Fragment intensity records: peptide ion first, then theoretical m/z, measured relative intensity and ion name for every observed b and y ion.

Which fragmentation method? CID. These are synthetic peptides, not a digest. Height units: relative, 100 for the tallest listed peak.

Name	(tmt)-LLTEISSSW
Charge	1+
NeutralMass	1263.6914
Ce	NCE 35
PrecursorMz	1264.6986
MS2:
(1060.609,25) = b8
(973.577,22) = b7
(922.452,3) = y8
(886.545,43) = b6
(799.513,84) = b5
(686.429,100) = b4
(557.386,25) = b3
(456.338,30) = b2

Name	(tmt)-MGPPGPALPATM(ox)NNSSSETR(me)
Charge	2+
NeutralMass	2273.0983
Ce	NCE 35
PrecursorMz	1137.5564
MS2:
(1984.931,6) = b18
(1913.902,10) = y19
(1856.881,8) = y18
(1768.856,2) = b16
(1759.828,9) = y17
(1681.824,2) = b15
(1662.775,6) = y16
(1605.754,9) = y15
(1594.792,3) = b14
(1508.701,1) = y14
(1480.749,2) = b13
(1437.664,10) = y13
(1366.706,4) = b12
(1324.580,59) = y12
(1227.527,2) = y11
(1219.671,6) = b11
(1156.490,5) = y10
(1118.623,15) = b10
(1055.442,5) = y9
(1047.586,3) = b9
(957.455,28) = y19(2+)
(950.533,100) = b8
(928.944,36) = y18(2+)
(908.407,9) = y8
(880.418,3) = y17(2+)
(837.449,30) = b7
(831.891,1) = y16(2+)
(803.380,1) = y15(2+)
(794.364,6) = y7
(766.412,3) = b6
(754.854,2) = y14(2+)
(719.336,1) = y13(2+)
(680.321,3) = y6
(669.359,14) = b5
(662.794,1) = y12(2+)
(612.338,2) = b4
(593.289,3) = y5
(515.285,7) = b3
(506.257,2) = y4
(419.225,2) = y3
(418.232,13) = b2
(361.211,6) = b1

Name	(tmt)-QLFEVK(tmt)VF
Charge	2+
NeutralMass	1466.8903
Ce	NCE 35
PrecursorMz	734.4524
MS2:
(1110.676,24) = y7
(997.592,26) = y6
(850.524,16) = y5
(846.492,15) = b5
(747.424,20) = b4
(721.481,17) = y4
(651.913,94) = b7(2+)
(622.413,16) = y3
(618.381,14) = b3
(602.379,100) = b6(2+)
(471.313,21) = b2
(358.229,28) = b1

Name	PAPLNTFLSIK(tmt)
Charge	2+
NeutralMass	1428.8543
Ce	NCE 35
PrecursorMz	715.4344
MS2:
(1261.772,4) = y9
(1164.719,2) = y8
(1054.593,3) = b10
(1051.635,14) = y7
(941.509,3) = b9
(937.592,14) = y6
(854.477,5) = b8
(836.544,23) = y5
(741.393,3) = b7
(689.476,39) = y4
(666.908,9) = y10(2+)
(631.390,100) = y9(2+)
(594.325,3) = b6
(576.392,48) = y3
(493.277,3) = b5
(489.360,17) = y2
(379.234,2) = b4
(376.276,31) = y1
(266.150,1) = b3

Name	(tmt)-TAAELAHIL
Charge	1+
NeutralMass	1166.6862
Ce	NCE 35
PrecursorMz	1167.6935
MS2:
(1036.599,100) = b8
(923.515,83) = b7
(837.483,2) = y8
(786.456,63) = b6
(766.446,2) = y7
(715.419,30) = b5
(602.335,20) = b4
(473.292,4) = b3
(402.255,2) = b2

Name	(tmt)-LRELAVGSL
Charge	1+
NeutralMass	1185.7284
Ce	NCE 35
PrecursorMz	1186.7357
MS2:
(1055.641,100) = b8
(968.609,34) = b7
(911.588,24) = b6
(844.489,23) = y8
(812.519,27) = b5
(741.482,15) = b4
(628.398,23) = b3
(499.355,20) = b2
(343.254,3) = b1

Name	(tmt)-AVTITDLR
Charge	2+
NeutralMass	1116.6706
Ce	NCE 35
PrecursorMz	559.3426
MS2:
(943.566,2) = b7
(830.482,100) = b6
(817.478,2) = y7
(718.409,2) = y6
(715.455,2) = b5
(614.407,3) = b4
(501.323,2) = b3
(400.276,3) = b2
(301.207,2) = b1
(288.203,78) = y2
(175.119,4) = y1